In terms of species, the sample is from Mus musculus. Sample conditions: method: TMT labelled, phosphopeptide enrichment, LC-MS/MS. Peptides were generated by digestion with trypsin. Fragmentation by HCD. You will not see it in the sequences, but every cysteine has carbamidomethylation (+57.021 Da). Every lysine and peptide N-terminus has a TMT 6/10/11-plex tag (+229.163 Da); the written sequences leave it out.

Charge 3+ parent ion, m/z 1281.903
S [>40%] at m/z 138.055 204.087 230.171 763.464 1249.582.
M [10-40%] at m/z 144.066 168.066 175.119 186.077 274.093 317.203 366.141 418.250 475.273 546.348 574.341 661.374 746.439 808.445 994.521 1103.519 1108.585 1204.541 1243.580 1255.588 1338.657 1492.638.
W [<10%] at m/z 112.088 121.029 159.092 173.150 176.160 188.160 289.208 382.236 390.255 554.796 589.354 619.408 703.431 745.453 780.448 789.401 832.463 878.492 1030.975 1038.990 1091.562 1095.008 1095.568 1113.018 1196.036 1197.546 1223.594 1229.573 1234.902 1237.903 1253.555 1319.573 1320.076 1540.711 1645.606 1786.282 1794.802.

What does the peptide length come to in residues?
Its length is 29 residues.

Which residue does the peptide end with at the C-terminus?
R, that is, arginine.

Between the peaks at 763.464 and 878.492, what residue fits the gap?
gap=115.028; residue=aspartate (D); residue mass=115.027

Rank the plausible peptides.
STGVSFWTQDSDENEQERQS[+79.9663]DTEDGSSKR (high)

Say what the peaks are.
imm R-NH3 = 112.088 | imm W = 159.092 | y1 = 175.119 | whole tag = 230.171 | a1 = 289.208 | b1 = 317.203 | y5++ = 382.236 | a2 = 390.255 | b2 = 418.250 | b3 = 475.273 | a4 = 546.348 | y8++ = 554.796 | b4 = 574.341 | internal-GSSK = 589.354 | y3 = 619.408 | b5 = 661.374 | y5-H2O = 745.453 | y5-NH3 = 746.439 | y5 = 763.464 | a6 = 780.448 | b6 = 808.445 | y6 = 878.492 | b7 = 994.521 | y16-H3PO4++ = 1038.990 | y8-NH3 = 1091.562 | b8 = 1095.568 | y17-H3PO4++ = 1103.519 | y8 = 1108.585 | y19-H3PO4++ = 1204.541 | b21-H3PO4++ = 1319.573 | b21-H3PO4++ 13C = 1320.076 | b10 = 1338.657 | b12 = 1540.711

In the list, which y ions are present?
y1, y3, y5, y6 and y8.

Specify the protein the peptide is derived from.
Protein phosphatase 1 regulatory subunit 12A (Ppp1r12a, Q9DBR7), residues 851 to 879.

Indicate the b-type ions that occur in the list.
b1, b2, b3, b4, b5, b6, b7, b8, b10 and b12.

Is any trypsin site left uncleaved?
Yes, 2: after R18 and K28.